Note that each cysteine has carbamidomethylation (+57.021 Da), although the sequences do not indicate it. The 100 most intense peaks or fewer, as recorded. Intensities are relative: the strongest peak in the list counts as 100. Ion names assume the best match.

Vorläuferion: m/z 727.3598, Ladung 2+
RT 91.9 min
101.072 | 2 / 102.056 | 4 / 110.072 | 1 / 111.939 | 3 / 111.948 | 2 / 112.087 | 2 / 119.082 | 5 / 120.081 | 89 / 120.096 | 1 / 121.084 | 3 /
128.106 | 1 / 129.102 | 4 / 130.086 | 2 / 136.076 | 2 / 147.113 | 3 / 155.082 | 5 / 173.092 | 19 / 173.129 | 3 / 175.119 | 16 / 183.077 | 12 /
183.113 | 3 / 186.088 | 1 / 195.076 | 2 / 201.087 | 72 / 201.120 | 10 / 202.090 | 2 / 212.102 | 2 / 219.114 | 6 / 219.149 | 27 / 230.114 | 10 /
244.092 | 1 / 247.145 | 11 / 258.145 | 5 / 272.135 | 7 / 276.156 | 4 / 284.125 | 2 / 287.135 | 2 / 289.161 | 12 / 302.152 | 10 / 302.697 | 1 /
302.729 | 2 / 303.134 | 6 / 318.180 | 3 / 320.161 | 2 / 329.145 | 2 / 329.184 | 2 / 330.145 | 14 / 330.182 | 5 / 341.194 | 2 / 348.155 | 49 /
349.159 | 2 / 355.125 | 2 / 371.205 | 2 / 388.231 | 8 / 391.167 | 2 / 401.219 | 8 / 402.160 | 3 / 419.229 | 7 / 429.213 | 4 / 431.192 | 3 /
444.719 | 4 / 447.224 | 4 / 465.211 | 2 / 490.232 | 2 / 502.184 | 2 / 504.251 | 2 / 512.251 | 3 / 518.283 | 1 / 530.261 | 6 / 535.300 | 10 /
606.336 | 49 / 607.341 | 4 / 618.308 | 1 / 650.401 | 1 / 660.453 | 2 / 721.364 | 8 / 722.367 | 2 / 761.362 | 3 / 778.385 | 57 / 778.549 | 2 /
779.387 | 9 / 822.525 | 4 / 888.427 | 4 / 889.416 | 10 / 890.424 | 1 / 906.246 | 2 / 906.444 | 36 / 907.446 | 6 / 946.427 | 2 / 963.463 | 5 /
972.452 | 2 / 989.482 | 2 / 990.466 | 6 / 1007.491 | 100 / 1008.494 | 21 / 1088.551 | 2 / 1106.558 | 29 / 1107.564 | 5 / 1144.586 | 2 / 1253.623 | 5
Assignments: 175.119 -> y1, 289.161 -> y2, 388.231 -> y3, 535.300 -> y4, 606.336 -> y5, 721.364 -> y6, 778.385 -> y7, 906.444 -> y8, 1007.491 -> y9, 504.251 -> y9^2+, 1106.558 -> y10, 1253.623 -> y11, 201.087 -> b2, 348.155 -> b3, 447.224 -> b4, 272.135 -> y2-NH3, 371.205 -> y3-NH3, 761.362 -> y7-NH3, 888.427 -> y8-H2O, 889.416 -> y8-NH3, 444.719 -> y8-H2O^2+, 989.482 -> y9-H2O, 990.466 -> y9-NH3, 1088.551 -> y10-H2O, 618.308 -> y11-H2O^2+, 183.077 -> b2-H2O, 330.145 -> b3-H2O, 429.213 -> b4-H2O, 530.261 -> b5-H2O, 102.056 -> a1, 173.092 -> a2, 320.161 -> a3, 419.229 -> a4, 186.088 -> int QG, 212.102 -> int TQ-H2O, 219.114 -> int AF, 219.149 -> int FV-CO, 230.114 -> int TQ, 244.092 -> int GDA, 247.145 -> int FV, 287.135 -> int TQG, 318.180 -> int AFV, 329.184 -> int VTQ, 402.160 -> int TQGD, 101.072 -> imm(Q), 112.087 -> imm(R-NH3), 120.081 -> imm(F), 121.084 -> imm(F) iso1, 202.090 -> b2 iso1, 349.159 -> b3 iso1, 607.341 -> y5 iso1, 722.367 -> y6 iso1, 779.387 -> y7 iso1, 890.424 -> y8-NH3 iso1, 907.446 -> y8 iso1, 1008.494 -> y9 iso1, 1107.564 -> y10 iso1
Best match: EAFVTQGDAFVNR
Match confidence: 99%
Molecular formula: C64H96N18O21
Calculated mass: 1452.6997 Da
Matched intensity: 85%
Protein's organism: Caenorhabditis elegans
Order not shown by the fragments: E1-A2

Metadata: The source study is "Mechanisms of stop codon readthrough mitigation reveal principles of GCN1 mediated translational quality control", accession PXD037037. Species listed for the study: Caenorhabditis elegans and Homo sapiens. For digestion, trypsin was used. Fragment spectra were generated by HCD and measured on Q Exactive HF.